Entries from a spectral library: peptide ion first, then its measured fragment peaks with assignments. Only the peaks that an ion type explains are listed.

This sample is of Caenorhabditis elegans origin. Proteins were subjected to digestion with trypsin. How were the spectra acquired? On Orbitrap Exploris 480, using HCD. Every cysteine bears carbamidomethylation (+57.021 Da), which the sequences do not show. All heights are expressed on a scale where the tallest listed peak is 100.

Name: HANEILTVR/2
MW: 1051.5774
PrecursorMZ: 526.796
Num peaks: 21
158.0920 4 y1-NH3
173.1288 3 int TV-CO
175.1179 28 y1
181.1075 39 a2
201.1226 4 int TV
209.1022 87 b2
244.0919 3 int NE
257.1599 3 y2-NH3
274.1862 4 y2
305.1331 11 b3-H2O
323.1433 4 b3
358.2102 4 y3-NH3
375.2339 7 y3
452.1848 8 b4
488.3189 10 y4
517.7886 16 precursor-H2O++
730.4409 18 y6
761.3908 4 b7-H2O
827.4597 9 y7-NH3
844.4849 100 y7
915.5200 89 y8
Probability: 0.99

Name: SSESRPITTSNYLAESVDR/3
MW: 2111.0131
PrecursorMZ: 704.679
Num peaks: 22
136.0750 63 imm. Y
157.0594 6 b2-H2O
175.0705 7 b2
175.1178 20 y1
215.1374 4 int IT
471.2382 7 b9-H2O++
476.2463 22 y4
547.2422 7 b5
580.7773 9 b11++
605.2845 39 y5
662.3064 26 b12++
676.3220 100 y6
757.3803 14 b7
789.4045 60 y7
858.4227 10 b8
952.4718 18 y8
959.4768 10 b9
1028.4877 6 b10-H2O
1066.5162 7 y9
1160.5387 27 b11
1295.6204 6 a12
1323.6091 15 b12
Probability: 0.99